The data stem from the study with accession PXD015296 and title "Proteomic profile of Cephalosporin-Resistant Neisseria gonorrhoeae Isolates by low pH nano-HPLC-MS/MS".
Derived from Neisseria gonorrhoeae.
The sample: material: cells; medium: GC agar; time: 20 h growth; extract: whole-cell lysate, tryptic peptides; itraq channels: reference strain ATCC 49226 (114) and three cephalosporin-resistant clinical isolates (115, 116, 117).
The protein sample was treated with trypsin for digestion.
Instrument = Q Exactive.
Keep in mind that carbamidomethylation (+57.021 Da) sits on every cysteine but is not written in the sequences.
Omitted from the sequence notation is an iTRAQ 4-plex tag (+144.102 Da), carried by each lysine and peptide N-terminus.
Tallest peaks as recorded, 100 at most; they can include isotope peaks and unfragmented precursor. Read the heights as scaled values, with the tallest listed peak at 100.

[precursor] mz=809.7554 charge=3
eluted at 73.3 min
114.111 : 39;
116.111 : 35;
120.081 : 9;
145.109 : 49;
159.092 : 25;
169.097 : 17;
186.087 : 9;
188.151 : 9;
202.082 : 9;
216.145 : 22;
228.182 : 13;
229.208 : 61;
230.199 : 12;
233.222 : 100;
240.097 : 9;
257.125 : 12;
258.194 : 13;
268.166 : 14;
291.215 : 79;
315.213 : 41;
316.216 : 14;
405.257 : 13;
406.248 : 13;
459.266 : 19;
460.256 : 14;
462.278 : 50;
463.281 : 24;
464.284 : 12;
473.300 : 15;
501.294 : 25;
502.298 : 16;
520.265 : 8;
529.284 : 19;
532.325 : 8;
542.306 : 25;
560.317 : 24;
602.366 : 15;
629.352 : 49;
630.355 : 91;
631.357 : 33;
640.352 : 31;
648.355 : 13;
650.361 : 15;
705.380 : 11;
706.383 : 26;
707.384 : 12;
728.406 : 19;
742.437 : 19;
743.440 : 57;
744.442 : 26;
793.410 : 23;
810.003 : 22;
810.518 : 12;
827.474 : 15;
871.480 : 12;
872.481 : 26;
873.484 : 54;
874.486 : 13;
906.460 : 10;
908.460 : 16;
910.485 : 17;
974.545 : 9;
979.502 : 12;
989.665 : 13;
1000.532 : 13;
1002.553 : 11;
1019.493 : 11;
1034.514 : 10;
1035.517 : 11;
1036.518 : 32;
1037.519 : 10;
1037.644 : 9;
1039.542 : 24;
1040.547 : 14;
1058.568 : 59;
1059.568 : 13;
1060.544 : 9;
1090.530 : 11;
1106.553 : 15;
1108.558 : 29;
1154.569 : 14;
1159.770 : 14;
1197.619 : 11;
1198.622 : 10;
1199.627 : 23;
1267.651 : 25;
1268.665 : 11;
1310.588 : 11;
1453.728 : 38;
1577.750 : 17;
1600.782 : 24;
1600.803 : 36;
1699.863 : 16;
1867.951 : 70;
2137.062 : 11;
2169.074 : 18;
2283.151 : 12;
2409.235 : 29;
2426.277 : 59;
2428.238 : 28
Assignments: 114.111 reporter, 116.111 reporter, 120.081 imm(F), 145.109 whole tag, 159.092 imm(W), 230.199 a1, 258.194 b1, 268.166 int(PAV), 291.215 y1, 406.248 y2, 459.266 b3, 542.306 b4-H2O, 560.317 b4, 640.352 y4, 728.406 b6, 827.474 b7, 910.485 y6, 974.545 b8, 1039.542 y7, 1040.547 y7 isotope, 1154.569 y8, 1267.651 y9, 1268.665 y9 isotope, 1453.728 y10, 1600.803 y11, 1699.863 y12, 1867.951 y14, 2137.062 b17
Candidate peptides: {"LSNTPAVFWLDENRPHDK": "90%"}
Cleavages seen: 13 of 17
Measured neutral mass: 2426.244 Da
Order not shown by the fragments: S2-N3, P5-A6, N13-R14, P15-H16